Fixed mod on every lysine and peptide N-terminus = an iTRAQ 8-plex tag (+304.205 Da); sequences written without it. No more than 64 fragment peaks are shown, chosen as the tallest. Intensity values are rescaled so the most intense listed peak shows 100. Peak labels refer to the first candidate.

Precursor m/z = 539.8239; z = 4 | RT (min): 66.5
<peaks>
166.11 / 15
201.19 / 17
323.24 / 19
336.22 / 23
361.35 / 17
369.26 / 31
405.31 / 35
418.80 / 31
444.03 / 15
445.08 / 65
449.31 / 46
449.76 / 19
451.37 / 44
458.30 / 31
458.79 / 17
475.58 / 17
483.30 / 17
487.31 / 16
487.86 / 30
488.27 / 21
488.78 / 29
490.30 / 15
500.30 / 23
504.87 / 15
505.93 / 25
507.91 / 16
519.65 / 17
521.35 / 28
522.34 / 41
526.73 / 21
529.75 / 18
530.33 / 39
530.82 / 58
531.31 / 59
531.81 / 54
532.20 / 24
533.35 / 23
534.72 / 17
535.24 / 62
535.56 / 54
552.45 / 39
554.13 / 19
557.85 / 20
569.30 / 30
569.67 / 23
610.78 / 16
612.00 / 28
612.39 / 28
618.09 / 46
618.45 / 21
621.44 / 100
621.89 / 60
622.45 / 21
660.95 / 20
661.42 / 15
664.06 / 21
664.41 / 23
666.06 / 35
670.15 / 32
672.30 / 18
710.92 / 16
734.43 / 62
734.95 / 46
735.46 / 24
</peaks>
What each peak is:
y1 +K	451.37
y2 +T	552.45
y5^2+ +PEH	458.30
b1^2+ +K	369.26
b2^2+ +V	418.80
b3^2+ +Y	500.30
b5^2+ +LE	621.44
b6^2+ +P	670.15
b7^2+ +E	734.43
y8^2+ or b6-H2O^2+	660.95
prec-H2O^4+	535.56
Sequences that fit:
* KVYLEPEHTK | 99%
Modifications: only the fixed ones; Precursor mass error: -4.8 ppm; Matched intensity: 24%; Bonds covered: 8 of 9; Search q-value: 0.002; Observed mass: 2155.266 Da; Order not shown by the fragments: L4-E5

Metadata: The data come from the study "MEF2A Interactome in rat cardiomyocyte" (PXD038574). Taxon: Rattus norvegicus. Sample details: strain: Sprague Dawley; material: primary neonatal cardiomyocytes; treatment: anti-Flag immunoprecipitation; medium: DMEM/F12 with 10% fetal bovine serum; mixed conditions: 3 Flag-MEF2A transfected and 3 non-transfected control IPs. The protease here was trypsin. The peptide ions were fragmented by CID; the mass spectrometer was Orbitrap Fusion. Fragment m/z values are accurate only to about 0.5.